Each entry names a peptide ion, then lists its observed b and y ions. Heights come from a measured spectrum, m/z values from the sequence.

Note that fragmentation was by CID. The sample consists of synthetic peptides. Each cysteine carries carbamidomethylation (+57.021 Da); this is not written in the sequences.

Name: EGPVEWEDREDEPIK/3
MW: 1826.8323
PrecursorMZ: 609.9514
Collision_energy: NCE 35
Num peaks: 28
187.0713 1 b2+
260.1969 1 y2+
284.1241 1 b3+
301.1632 1 y5++
357.2496 1 y3+
383.1925 1 b4+
443.7351 2 y7++
486.2922 2 y4+
501.2485 11 y8++
512.2351 1 b5+
549.7462 1 b9++
565.7698 21 y9++
601.3192 3 y5+
614.2675 1 b10++
658.8095 100 y10++
671.7809 1 b11++
698.3144 1 b6+
730.3618 4 y6+
736.3022 1 b12++
772.8650 6 y12++
784.8286 3 b13++
821.3914 5 y13++
827.3570 1 b7+
841.3707 1 b14++
849.9021 1 y14++
886.4629 1 y7+
942.3840 1 b8+
1001.4898 1 y8+

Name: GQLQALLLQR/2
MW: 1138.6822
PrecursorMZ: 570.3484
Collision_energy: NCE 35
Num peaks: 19
175.1190 8 y1+
186.0873 20 b2+
299.1714 24 b3+
303.1775 55 y2+
416.2616 100 y3+
421.2664 2 y7++
427.2299 15 b4+
477.8084 52 y8++
498.2671 27 b5+
529.3456 92 y4+
541.8376 2 y9++
611.3511 59 b6+
642.4297 53 y5+
713.4669 65 y6+
724.4352 69 b7+
837.5193 58 b8+
841.5254 62 y7+
954.6095 43 y8+
965.5778 32 b9+

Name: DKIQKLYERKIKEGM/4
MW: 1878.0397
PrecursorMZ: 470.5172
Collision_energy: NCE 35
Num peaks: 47
150.0583 1 y1+
179.1103 1 b3++
205.1271 1 b5+++
207.0798 1 y2+
243.1396 1 b4++
244.1292 3 b2+
287.8373 1 y7+++
289.1544 2 y5++
307.1870 1 b5++
330.8515 1 y8+++
336.1224 1 y3+
340.1904 2 b8+++
353.2018 2 y6++
357.2133 4 b3+
363.7291 4 b6++
385.2060 1 y9+++
392.2242 2 b9+++
422.9007 37 y10+++
431.2524 8 y7++
445.2607 1 b7++
464.2173 3 y4+
465.5990 2 y11+++
472.6172 1 b11+++
485.2718 3 b4+
495.7737 9 y8++
508.2852 5 y12+++
515.3155 2 b12+++
558.3297 5 b13+++
577.3014 100 y5+
577.3054 100 y9++
577.3369 100 b14+++
587.8326 1 b9++
588.6782 4 y14+++
613.3668 10 b5+
633.8474 41 y10++
651.8801 1 b10++
697.8948 15 y11++
705.3964 1 y6+
761.9241 3 y12++
772.4696 1 b12++
818.4662 1 y13++
861.4975 1 y7+
865.5016 1 b14++
990.5401 1 y8+
1018.5568 1 b8+
1153.6034 1 y9+
1266.6875 1 y10+

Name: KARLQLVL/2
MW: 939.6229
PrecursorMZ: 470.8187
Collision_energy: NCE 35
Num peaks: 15
132.1019 1 y1+
200.1394 1 b2+
231.1703 6 y2+
235.1659 1 b4++
299.1952 1 b5++
344.2544 1 y3+
355.7372 17 b6++
371.2527 1 y6++
405.2714 100 b7++
585.3970 5 y5+
597.3831 7 b5+
710.4672 12 b6+
741.4981 1 y6+
809.5356 7 b7+
812.5353 5 y7+

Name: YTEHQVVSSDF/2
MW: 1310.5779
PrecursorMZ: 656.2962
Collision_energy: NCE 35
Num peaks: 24
265.1183 1 b2+
281.1132 17 y2+
368.1452 5 y3+
379.6770 1 b6++
394.1609 1 b3+
429.2112 1 b7++
455.1772 34 y4+
459.7194 1 y8++
472.7273 4 b8++
516.2433 1 b9++
524.2407 1 y9++
531.2198 2 b4+
554.2457 16 y5+
573.7567 52 b10++
659.2784 1 b5+
758.3468 30 b6+
781.3727 1 y7+
857.4152 100 b7+
918.4316 1 y8+
944.4472 19 b8+
1031.4792 10 b9+
1047.4741 2 y9+
1146.5062 9 b10+
1148.5219 1 y10+

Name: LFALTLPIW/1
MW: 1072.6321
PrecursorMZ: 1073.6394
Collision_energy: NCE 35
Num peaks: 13
318.1812 1 y2+
332.1969 2 b3+
415.2340 39 y3+
445.2809 4 b4+
528.3181 64 y4+
546.3286 17 b5+
629.3657 3 y5+
659.4127 100 b6+
742.4498 4 y6+
756.4655 6 b7+
813.4869 5 y7+
869.5495 14 b8+
960.5553 1 y8+

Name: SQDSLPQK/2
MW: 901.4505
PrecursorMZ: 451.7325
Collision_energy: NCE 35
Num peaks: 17
147.1128 4 y1+
216.0979 35 b2+
243.1577 1 y4++
275.1714 2 y2+
286.6738 1 y5++
331.1248 12 b3+
344.1872 1 y6++
372.2242 34 y3+
408.2165 4 y7++
418.1569 3 b4+
485.3082 5 y4+
531.2409 11 b5+
572.3402 18 y5+
628.2937 2 b6+
687.3672 100 y6+
756.3522 7 b7+
815.4258 1 y7+